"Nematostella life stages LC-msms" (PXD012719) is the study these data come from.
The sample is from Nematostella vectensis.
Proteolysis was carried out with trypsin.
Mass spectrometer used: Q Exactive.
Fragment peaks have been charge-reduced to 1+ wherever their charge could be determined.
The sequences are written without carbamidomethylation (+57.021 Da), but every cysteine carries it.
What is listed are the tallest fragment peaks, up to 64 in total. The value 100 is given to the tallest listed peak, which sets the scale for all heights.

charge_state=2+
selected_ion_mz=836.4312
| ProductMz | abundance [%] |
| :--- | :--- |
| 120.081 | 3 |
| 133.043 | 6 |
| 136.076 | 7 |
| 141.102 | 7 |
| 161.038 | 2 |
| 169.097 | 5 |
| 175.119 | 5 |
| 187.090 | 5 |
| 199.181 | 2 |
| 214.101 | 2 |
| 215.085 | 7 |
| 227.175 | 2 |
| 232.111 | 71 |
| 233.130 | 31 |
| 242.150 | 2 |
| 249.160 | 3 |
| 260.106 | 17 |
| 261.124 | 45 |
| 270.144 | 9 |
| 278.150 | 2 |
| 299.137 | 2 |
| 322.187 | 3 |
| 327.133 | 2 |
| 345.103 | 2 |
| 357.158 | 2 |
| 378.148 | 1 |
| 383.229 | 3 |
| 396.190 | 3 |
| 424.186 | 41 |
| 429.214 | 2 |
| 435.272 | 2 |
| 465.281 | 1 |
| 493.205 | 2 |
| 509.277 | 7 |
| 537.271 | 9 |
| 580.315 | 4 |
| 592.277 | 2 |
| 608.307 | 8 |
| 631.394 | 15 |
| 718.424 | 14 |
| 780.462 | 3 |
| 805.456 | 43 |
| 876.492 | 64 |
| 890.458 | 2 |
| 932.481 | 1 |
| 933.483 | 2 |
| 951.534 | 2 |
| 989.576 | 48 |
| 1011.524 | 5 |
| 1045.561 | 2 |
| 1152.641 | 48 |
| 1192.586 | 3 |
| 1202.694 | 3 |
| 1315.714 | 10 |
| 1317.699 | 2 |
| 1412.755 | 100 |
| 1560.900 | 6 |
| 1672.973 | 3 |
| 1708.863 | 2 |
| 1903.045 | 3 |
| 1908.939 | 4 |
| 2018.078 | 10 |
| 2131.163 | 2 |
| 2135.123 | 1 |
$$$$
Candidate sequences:
1) CVPYYLASSPVLFR 99%
Chemical formula: C79H118N18O20S | Calculated mass: 1670.8490 Da | Precursor error: -0.7 ppm | Matched intensity: 82% | Bond coverage: 11 of 13
Assignments: [(175.12, "y1"), (322.19, "y2"), (435.27, "y3"), (631.39, "y5"), (718.42, "y6"), (805.46, "y7"), (876.49, "y8"), (989.58, "y9"), (1152.64, "y10"), (1315.71, "y11"), (1412.76, "y12"), (260.11, "b2"), (357.16, "b3"), (133.04, "a1"), (232.11, "a2"), (233.13, "internal-PY-CO"), (261.12, "internal-PY"), (299.14, "internal-YY-CO"), (327.13, "internal-YY"), (424.19, "internal-PYY"), (537.27, "internal-PYYL"), (608.31, "internal-PYYLA"), (120.08, "F immonium"), (136.08, "Y immonium")]